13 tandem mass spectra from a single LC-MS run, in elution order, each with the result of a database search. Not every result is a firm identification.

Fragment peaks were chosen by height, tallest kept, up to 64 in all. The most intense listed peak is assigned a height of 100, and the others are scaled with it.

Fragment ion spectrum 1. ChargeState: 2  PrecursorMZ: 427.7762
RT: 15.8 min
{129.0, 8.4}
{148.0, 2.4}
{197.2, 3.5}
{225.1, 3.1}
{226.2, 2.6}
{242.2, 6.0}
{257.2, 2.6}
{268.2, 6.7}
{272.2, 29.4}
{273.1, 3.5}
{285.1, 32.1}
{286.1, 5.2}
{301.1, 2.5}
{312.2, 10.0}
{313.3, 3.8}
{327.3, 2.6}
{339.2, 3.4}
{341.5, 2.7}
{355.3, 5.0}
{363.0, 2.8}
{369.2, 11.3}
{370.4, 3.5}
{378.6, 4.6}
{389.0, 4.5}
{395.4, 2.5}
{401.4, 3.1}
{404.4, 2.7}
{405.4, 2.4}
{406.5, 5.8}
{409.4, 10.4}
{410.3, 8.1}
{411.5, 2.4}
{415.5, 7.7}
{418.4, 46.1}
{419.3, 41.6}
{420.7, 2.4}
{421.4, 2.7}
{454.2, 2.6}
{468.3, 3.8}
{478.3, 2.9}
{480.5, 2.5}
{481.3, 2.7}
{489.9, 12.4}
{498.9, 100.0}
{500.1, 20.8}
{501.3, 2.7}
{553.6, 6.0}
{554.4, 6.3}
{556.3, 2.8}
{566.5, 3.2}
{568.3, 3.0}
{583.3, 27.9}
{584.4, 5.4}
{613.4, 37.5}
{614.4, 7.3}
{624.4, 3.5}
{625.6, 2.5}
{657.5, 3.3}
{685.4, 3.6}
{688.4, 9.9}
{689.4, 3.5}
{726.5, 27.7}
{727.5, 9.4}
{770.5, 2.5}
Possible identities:
1. KLIVEPR	0.98
Annotated peaks: b2-NH3 at 225.1, b2 at 242.2, y2 at 272.2, a3 at 327.3, b3 at 355.3, precursor-H2O^2 at 418.4, b5 at 583.3, b5 iso1 at 584.4, y5 at 613.4, y5 iso1 at 614.4, y6 at 726.5, y6 iso1 at 727.5

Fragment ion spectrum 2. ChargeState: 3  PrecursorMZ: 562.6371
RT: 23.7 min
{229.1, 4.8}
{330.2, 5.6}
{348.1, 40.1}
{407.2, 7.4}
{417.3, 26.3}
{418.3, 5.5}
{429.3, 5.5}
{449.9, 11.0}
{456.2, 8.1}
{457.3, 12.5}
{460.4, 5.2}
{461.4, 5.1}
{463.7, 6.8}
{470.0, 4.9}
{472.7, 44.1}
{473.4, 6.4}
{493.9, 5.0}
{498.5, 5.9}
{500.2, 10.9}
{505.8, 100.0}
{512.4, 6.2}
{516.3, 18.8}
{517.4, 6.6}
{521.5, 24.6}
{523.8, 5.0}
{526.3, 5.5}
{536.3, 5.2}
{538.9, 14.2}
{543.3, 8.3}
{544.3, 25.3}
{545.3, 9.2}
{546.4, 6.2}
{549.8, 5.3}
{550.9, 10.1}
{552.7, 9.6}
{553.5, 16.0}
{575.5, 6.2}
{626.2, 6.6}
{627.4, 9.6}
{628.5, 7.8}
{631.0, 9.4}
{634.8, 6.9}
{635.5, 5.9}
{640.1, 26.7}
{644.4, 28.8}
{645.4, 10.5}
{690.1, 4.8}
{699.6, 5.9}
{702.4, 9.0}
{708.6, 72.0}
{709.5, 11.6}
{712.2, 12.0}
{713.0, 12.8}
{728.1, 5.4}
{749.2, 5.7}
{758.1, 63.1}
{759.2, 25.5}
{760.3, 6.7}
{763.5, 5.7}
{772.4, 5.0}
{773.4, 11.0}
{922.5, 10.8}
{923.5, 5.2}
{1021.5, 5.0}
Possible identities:
1. AVVHEKVYDQVLER at M+1	0.99
Annotated peaks: b9^3 at 348.1, b4 at 407.2, y3 at 417.3, y3 iso1 at 418.3, y11^3 at 472.7, y12^3 at 505.8, y4 at 516.3, y4 iso1 at 517.4, b9^2 at 521.5, b5 at 536.3, y13^3 at 538.9, y9^2 at 575.5, y5-NH3 at 627.4, y10-H2O^2 at 631.0, b11^2 at 634.8, y10^2 at 640.1, y5 at 644.4, y5 iso1 at 645.4, y11^2 at 708.6, y12^2 at 758.1, b7 at 763.5, y7 at 922.5, y7 iso1 at 923.5, y8 at 1021.5

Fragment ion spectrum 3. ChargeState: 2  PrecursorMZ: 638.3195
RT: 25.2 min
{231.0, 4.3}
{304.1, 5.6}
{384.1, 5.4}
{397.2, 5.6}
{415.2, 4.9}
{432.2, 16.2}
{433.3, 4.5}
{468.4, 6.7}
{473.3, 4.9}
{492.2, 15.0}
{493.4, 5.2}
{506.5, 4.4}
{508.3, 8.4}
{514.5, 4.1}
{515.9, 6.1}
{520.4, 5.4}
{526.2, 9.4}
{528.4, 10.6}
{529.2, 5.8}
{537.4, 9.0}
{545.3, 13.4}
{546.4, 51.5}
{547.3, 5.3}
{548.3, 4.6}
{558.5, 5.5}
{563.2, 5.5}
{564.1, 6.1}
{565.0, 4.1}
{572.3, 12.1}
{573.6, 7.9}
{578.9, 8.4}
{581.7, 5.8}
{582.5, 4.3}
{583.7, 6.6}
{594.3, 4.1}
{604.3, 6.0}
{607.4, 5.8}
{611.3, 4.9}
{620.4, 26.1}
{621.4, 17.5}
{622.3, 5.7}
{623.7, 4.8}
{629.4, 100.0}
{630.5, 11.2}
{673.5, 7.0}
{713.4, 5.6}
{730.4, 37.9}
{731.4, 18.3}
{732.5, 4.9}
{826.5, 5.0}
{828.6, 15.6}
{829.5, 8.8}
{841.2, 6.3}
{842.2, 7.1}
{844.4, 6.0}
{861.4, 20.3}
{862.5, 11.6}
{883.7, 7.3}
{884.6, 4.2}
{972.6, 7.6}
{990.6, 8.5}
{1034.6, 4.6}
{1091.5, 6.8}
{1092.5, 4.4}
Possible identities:
1. LATEMGQLQER	0.99
Annotated peaks: y2 at 304.1, y3 at 432.2, y3 iso1 at 433.3, b5-H2O or y4-NH3 at 528.4, y9-H2O^2 at 537.4, y4 at 545.3, b5 or y9^2 at 546.4, precursor-H2O^2 at 629.4, y5 at 673.5, y6 at 730.4, b7 at 731.4, b7 iso1 at 732.5, b8-H2O at 826.5, y7 at 861.4, y7 iso1 at 862.5, y8 at 990.6, y9 at 1091.5, y9 iso1 at 1092.5

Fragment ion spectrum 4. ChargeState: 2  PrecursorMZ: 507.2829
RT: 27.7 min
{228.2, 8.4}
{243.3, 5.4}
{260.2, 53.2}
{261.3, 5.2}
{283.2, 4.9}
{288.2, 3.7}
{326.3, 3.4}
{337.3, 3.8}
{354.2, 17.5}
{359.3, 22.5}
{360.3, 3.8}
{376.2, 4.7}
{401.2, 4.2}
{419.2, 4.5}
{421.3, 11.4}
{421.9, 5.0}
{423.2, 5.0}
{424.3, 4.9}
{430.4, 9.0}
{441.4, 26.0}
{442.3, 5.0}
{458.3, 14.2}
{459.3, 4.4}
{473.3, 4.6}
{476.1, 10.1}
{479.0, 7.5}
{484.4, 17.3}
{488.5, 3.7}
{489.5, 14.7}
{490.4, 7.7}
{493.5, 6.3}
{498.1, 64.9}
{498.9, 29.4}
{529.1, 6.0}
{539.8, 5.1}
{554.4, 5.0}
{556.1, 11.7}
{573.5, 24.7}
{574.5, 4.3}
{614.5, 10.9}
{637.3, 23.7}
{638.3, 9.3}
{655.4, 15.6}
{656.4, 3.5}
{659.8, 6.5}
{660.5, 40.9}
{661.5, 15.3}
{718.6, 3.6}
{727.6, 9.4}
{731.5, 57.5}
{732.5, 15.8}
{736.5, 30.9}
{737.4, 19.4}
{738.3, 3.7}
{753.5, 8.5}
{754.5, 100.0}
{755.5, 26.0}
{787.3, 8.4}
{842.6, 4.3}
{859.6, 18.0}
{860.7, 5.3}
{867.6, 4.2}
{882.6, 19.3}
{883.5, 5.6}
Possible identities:
1. GPQASN[Deamidated]VVKL	0.98
Annotated peaks: y2-NH3 at 243.3, y2 at 260.2, b3 at 283.2, a4 at 326.3, b4-NH3 at 337.3, b4 at 354.2, y3 at 359.3, y3 iso1 at 360.3, b5-H2O at 423.2, y8^2 at 430.4, y4-NH3 or b5 at 441.4, y4 at 458.3, y4 iso1 at 459.3, precursor-H2O^2 at 498.1, y5 at 573.5, y5 iso1 at 574.5, b7-H2O at 637.3, b7 at 655.4, b7 iso1 at 656.4, y6 at 660.5, y6 iso1 at 661.5, y7 at 731.5, y7 iso1 at 732.5, b8-H2O at 736.5, b8 at 754.5, b8 iso1 at 755.5, y8 at 859.6, y8 iso1 at 860.7, b9 at 882.6, b9 iso1 at 883.5

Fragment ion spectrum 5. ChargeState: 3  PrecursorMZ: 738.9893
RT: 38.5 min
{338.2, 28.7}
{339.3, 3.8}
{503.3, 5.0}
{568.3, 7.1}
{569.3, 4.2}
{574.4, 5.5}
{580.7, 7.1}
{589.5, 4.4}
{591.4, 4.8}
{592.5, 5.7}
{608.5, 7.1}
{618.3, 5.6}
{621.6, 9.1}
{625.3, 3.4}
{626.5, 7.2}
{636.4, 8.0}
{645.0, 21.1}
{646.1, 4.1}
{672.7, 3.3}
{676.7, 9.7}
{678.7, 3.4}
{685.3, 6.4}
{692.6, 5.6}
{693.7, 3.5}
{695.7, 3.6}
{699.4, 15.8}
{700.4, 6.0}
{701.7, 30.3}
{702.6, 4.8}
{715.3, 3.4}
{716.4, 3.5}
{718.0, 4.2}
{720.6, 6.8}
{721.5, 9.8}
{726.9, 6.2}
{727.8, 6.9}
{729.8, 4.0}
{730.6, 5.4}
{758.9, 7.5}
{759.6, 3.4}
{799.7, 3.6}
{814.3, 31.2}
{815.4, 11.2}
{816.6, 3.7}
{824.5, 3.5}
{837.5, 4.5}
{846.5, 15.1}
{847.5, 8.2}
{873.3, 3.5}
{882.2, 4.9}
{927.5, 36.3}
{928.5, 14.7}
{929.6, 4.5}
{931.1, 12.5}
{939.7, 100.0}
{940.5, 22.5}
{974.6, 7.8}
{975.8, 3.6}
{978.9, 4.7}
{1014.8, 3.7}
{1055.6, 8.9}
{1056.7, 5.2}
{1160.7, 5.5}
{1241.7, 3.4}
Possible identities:
1. MKKN[Deamidated]DIDQWQLDMDDYR	0.80
Annotated peaks: y2 at 338.2, b4 at 503.3, y4 at 568.3, b5 at 618.3, y9^2 at 621.6, b10^2 at 645.0, y10-H2O^2 at 676.7, y5 at 699.4, y5 iso1 at 700.4, b11^2 at 701.7, b12^2 at 758.9, y12^2 at 799.7, y6 at 814.3, y6 iso1 at 815.4, b13^2 at 824.5, b7 at 846.5, b7 iso1 at 847.5, b14^2 at 882.2, y7 at 927.5, y7 iso1 at 928.5, b15^2 at 939.7, b8 at 974.6, b8 iso1 at 975.8, y8 at 1055.6, y8 iso1 at 1056.7, b9 at 1160.7, y9 at 1241.7

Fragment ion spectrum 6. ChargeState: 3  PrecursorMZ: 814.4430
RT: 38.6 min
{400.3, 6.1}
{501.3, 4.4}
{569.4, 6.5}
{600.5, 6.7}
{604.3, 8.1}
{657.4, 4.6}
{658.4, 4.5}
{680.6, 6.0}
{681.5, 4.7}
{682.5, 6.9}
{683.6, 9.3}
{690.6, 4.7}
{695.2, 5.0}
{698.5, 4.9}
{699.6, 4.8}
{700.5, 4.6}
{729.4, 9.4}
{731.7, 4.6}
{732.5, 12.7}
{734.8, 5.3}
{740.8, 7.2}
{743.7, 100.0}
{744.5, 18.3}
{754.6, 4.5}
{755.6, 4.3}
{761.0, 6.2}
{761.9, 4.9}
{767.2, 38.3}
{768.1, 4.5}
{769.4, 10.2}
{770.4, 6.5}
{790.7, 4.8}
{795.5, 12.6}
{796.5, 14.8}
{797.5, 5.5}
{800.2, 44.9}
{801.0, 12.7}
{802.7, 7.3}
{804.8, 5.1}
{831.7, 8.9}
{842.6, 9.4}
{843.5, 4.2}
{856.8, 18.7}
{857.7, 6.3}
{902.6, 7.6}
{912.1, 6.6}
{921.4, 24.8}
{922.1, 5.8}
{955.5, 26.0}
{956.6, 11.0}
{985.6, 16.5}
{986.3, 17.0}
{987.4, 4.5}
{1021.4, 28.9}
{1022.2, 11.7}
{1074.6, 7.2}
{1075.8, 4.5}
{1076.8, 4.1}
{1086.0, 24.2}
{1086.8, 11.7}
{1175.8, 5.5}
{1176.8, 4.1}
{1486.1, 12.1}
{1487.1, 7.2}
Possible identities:
1. AAKEAEELIPN[Deamidated]VTTAAVKQTISR	0.85
Annotated peaks: b4 at 400.3, b6 at 600.5, y5 at 604.3, b7 at 729.4, y6 at 732.5, y14^2 at 743.7, y21^3 at 767.2, y15^2 at 800.2, y7 at 831.7, b8 at 842.6, b8 iso1 at 843.5, y8 at 902.6, b9 at 955.5, b9 iso1 at 956.6, y18^2 at 986.3, y19^2 at 1021.4, y10 at 1074.6, y20^2 at 1086.0, y11 at 1175.8, y11 iso1 at 1176.8

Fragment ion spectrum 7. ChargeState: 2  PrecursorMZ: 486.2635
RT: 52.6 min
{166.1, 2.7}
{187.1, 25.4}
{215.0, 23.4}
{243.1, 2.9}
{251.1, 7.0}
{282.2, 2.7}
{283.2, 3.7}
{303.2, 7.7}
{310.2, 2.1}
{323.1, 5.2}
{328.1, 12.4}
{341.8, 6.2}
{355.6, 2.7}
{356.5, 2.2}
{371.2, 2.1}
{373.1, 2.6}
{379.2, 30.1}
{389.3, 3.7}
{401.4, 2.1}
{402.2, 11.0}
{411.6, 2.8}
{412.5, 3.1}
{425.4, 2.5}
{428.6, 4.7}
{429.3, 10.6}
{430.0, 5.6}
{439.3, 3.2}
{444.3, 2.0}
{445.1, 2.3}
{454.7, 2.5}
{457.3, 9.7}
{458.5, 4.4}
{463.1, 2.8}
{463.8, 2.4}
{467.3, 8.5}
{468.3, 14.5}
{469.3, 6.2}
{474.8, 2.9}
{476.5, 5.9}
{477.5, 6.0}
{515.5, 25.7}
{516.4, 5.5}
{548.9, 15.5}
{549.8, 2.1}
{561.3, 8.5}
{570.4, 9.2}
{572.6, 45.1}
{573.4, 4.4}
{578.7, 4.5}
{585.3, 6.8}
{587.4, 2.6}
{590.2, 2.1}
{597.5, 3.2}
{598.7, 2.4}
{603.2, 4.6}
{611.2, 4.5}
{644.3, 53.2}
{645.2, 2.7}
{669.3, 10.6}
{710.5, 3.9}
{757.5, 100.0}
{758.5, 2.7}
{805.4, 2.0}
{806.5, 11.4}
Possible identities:
1. DVIEIVHF	0.99
Annotated peaks: y1 at 166.1, a2 at 187.1, b2 at 215.0, y2 at 303.2, b3-H2O at 310.2, b3 at 328.1, y6^2 at 379.2, y3 at 402.2, b4-H2O at 439.3, b4 at 457.3, y4 at 515.5, y4 iso1 at 516.4, b5 at 570.4, y5 at 644.3, y5 iso1 at 645.2, b6 at 669.3, y6 at 757.5, y6 iso1 at 758.5, b7 at 806.5

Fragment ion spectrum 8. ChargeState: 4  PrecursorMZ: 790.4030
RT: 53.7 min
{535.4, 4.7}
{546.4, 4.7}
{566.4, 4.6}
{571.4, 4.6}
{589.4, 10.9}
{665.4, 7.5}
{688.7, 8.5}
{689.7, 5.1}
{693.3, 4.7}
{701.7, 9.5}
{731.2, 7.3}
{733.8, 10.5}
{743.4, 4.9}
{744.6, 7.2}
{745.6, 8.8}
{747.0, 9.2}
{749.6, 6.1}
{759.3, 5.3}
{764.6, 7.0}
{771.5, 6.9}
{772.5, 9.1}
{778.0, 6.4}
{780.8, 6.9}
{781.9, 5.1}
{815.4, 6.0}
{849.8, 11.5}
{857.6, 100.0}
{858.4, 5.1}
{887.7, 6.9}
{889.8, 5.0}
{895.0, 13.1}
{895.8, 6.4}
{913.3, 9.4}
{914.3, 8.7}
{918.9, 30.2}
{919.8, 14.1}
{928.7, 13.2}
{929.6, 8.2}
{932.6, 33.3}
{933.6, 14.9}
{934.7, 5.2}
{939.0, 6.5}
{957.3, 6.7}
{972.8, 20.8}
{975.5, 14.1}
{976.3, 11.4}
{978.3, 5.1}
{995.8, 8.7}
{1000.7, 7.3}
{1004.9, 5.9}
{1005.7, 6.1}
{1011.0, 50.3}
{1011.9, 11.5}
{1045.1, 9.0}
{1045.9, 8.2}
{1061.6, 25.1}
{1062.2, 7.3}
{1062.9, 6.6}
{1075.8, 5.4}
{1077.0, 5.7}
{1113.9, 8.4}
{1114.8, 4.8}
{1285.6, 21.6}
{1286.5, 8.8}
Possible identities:
1. KDMTIPELFQEKAELLSDHPAVVFEDR at M+1	0.90
2. KDMTIPELFQ[Deamidated]EKAELLSDHPAVVFEDR	0.05
The extra dalton could be deamidation or an isotope peak.
Annotated peaks (first sequence): y4 at 566.4, b5-H2O at 571.4, b5 at 589.4, y5 at 665.4, y13^2 at 749.6, y6 at 764.6, b7 at 815.4, y15^2 at 849.8, y22^3 at 857.6, b15^2 at 887.7, y23^3 at 895.0, b8 or y24^3 at 928.7, y8 at 932.6, y8 iso1 at 933.6, y17^2 at 978.3, b18^2 at 1045.1, b9 at 1075.8, b19^2 at 1113.9, y22^2 at 1285.6

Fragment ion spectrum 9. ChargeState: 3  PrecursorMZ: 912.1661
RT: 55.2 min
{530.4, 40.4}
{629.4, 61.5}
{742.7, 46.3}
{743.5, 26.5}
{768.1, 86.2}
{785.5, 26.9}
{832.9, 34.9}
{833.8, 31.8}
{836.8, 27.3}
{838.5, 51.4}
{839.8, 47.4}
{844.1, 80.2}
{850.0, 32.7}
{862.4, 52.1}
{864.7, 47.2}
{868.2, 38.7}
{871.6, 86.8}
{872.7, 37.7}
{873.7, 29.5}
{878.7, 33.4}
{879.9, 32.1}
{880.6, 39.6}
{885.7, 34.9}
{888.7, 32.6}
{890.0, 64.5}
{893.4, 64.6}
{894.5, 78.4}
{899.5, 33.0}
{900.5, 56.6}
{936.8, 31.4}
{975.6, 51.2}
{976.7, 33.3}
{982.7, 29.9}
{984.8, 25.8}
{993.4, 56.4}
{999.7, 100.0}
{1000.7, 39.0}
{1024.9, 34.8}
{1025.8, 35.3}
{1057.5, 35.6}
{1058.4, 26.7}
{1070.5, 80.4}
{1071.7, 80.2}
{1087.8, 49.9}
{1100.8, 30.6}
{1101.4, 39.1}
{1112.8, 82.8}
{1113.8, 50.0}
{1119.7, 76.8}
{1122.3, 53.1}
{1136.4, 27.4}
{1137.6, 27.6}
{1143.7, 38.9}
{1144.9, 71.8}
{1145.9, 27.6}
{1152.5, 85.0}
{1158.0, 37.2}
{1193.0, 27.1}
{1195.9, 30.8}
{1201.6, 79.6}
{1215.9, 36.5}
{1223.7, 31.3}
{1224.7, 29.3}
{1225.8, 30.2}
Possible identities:
1. GFQSNSKIITTSDEILQELVNLKR at M+1	0.95
Annotated peaks: y4 at 530.4, y5 at 629.4, y6 at 742.7, y6 iso1 at 743.5, b16^2 at 868.2, y7 at 871.6, y7 iso1 at 872.7, y16^2 at 936.8, b9 at 975.6, b9 iso1 at 976.7, y8-NH3 at 982.7, y17^2 at 993.4, y8 at 999.7, y8 iso1 at 1000.7, y18^2 at 1057.5, y19^2 at 1100.8, y9 at 1112.8, y9 iso1 at 1113.8, y20^2 at 1158.0, y21^2 at 1201.6, y10 at 1225.8

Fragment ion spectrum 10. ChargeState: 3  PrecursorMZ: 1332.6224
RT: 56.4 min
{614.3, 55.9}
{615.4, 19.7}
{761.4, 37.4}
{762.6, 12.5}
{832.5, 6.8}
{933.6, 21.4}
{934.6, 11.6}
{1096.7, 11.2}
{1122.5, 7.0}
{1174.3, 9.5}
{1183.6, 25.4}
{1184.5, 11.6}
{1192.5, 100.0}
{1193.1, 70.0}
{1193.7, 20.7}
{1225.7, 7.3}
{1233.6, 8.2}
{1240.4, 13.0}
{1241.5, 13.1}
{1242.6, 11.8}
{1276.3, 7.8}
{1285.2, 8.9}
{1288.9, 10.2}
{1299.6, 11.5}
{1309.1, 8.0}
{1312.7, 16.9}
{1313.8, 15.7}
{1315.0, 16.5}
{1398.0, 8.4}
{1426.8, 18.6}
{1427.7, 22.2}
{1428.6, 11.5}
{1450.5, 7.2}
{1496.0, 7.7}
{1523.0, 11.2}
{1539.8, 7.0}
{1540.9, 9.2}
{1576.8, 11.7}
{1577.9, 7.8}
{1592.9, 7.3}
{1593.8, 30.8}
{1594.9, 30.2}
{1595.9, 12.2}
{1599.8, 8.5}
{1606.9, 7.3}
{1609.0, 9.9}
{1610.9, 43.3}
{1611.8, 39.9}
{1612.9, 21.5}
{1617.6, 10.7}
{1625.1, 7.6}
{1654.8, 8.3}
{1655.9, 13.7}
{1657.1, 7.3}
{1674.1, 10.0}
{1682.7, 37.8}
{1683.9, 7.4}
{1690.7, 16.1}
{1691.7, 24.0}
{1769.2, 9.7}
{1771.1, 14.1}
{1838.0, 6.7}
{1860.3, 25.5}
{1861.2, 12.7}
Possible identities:
1. QFPEEYTKN[Deamidated]LFNVPETSSNLDINSEYTAFPVENR at M+2	0.30
2. QFPEEYTKNLFNVPETSSN[Deamidated]LDINSEYTAFPVENR at M+2	0.20
3. QFPEEYTKNLFN[Deamidated]VPETSSNLDINSEYTAFPVENR at M+2	0.20
4. QFPEEYTKNLFNVPETSSNLDIN[Deamidated]SEYTAFPVENR at M+2	0.15
Annotated peaks (first sequence): y5 or b5-NH3 at 614.3, y6 at 761.4, y6 iso1 at 762.6, y7 at 832.5, y8 at 933.6, y8 iso1 at 934.6, y9 at 1096.7, y21^2 at 1192.5, y10 at 1225.7, b10-H2O at 1233.6, y32^3 at 1240.4, y11 at 1312.7, y11 iso1 at 1313.8, y12 at 1426.8, y13 at 1539.8, b13-H2O at 1593.8, b13-H2O iso1 at 1594.9, b28^2 at 1617.6, y14 at 1654.8, y29^2 at 1682.7, b29^2 or b14-H2O at 1690.7, b15 at 1838.0, y32^2 at 1860.3

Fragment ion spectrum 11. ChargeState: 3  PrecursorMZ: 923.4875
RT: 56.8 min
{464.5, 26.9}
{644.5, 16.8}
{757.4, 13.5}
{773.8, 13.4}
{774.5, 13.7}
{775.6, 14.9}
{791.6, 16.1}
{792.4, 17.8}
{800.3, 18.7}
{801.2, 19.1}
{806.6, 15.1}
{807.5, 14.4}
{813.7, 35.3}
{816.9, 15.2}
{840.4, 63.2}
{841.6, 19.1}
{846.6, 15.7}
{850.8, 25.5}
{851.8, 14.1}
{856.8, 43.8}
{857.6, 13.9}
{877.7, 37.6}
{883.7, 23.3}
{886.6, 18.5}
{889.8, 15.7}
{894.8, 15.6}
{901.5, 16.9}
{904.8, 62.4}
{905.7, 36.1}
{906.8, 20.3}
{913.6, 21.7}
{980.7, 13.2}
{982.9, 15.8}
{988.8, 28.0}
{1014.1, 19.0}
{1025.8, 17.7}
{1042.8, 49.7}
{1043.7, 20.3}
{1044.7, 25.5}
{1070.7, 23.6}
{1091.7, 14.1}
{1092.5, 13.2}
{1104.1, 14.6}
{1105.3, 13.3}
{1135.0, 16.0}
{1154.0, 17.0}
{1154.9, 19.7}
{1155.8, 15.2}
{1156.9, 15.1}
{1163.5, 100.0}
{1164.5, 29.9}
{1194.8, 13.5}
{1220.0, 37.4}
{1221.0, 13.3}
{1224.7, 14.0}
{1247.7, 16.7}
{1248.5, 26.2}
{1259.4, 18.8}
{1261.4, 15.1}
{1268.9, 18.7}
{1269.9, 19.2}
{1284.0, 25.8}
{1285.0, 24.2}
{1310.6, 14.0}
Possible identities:
1. SLELGEYFKSELESIDSPVIKEVR at M+1	0.99
Annotated peaks: y5 at 644.5, b7-H2O at 774.5, b7 at 792.4, y21^3 at 813.7, y7 at 840.4, y7 iso1 at 841.6, y22^3 at 856.8, y17^2 at 988.8, y9-NH3 at 1025.8, y9 at 1042.8, y9 iso1 at 1043.7, y19^2 at 1135.0, y20^2 at 1163.5, y21^2 at 1220.0

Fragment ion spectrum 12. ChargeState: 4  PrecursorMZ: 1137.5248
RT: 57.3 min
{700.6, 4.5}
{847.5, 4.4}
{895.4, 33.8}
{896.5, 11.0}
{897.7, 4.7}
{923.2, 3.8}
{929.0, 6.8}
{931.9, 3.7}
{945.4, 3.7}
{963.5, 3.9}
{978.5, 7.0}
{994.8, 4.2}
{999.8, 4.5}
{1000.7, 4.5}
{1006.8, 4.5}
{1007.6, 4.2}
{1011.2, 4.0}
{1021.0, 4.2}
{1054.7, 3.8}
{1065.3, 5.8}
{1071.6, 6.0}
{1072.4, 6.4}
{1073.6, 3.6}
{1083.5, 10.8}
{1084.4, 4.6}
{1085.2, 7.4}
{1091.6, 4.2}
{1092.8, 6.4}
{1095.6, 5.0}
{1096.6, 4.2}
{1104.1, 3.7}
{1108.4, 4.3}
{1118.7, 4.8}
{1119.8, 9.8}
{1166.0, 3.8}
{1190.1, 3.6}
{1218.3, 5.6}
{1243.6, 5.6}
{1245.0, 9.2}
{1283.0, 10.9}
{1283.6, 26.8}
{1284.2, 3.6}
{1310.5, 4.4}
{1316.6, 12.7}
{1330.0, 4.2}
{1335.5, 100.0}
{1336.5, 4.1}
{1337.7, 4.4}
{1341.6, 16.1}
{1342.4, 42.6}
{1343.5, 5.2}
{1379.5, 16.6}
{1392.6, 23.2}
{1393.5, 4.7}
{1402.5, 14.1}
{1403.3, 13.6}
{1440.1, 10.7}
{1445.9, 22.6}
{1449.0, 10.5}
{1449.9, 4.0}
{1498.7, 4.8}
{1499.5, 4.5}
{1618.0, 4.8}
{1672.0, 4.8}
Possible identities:
1. VLEAMGVDYIDESEVLTPADEEFHLNKN[Deamidated]EYTVPFVC[Carbamidomethyl]GC[Carbamidomethyl]R	0.35
2. VLEAMGVDYIDESEVLTPADEEFHLN[Deamidated]KNEYTVPFVC[Carbamidomethyl]GC[Carbamidomethyl]R	0.30
3. VLEAMGVDYIDESEVLTPADEEFHLNKNEYTVPFVC[Carbamidomethyl]GC[Carbamidomethyl]R at M+1	0.05
Annotated peaks (first sequence): y7 at 895.4, y7 iso1 at 896.5, b9 at 978.5, b10 at 1091.6, y9 at 1095.6, y9 iso1 at 1096.6, y32^3 at 1283.6, y33^3 at 1316.6, b12 or y34^3 at 1335.5, y22^2 at 1342.4, y23^2 at 1392.6, b25^2 at 1402.5, y37^3 at 1445.9, y24^2 at 1449.0, y25^2 at 1498.7

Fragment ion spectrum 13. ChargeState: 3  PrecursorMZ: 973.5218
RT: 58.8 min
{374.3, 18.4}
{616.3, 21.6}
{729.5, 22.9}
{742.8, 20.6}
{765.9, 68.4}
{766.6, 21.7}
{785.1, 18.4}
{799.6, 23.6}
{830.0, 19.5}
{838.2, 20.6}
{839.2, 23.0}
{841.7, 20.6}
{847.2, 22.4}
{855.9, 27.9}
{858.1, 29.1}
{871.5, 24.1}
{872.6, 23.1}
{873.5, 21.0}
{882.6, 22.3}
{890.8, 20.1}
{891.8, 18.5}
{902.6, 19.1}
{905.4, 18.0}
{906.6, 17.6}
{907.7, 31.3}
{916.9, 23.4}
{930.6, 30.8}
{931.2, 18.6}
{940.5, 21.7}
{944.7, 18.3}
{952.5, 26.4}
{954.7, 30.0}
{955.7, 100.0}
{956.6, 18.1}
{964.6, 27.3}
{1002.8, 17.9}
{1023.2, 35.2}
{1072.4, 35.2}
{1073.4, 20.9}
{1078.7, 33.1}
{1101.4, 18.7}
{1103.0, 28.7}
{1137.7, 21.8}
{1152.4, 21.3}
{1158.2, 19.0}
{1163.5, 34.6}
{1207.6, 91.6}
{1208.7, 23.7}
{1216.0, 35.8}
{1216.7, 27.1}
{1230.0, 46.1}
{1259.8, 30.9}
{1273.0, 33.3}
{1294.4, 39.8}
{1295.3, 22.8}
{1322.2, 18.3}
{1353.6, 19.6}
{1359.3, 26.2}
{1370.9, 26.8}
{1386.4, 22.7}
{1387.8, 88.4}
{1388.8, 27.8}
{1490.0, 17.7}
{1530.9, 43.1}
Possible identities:
1. VLVSDKMSNDGLQPLIESDFIEIVQK at M+1	0.99
Annotated peaks: y3 at 374.3, y5 at 616.3, y6 at 729.5, y13^2 at 765.9, b15^2 at 799.6, y14^2 at 830.0, b16-H2O^2 at 847.2, b16^2 at 855.9, y25^3 at 940.5, y9 at 1078.7, y10 at 1207.6, y10 iso1 at 1208.7, b22^2 at 1216.0, b12 at 1259.8, b23^2 at 1273.0, b24^2 at 1322.2, y24^2 at 1353.6, b25^2 at 1386.4, b13 at 1387.8, b13 iso1 at 1388.8, y13 at 1530.9

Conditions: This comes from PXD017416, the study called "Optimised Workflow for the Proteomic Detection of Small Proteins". The specimen is from Bacillus subtilis subsp. subtilis str. 168. Sample details: strain: 168 trp+; material: cells (intracellular proteins); extract: Arg-C digest; method: LTQ Orbitrap Elite, CID. Fragmentation type: CID. Fragment m/z values are accurate only to about 0.5.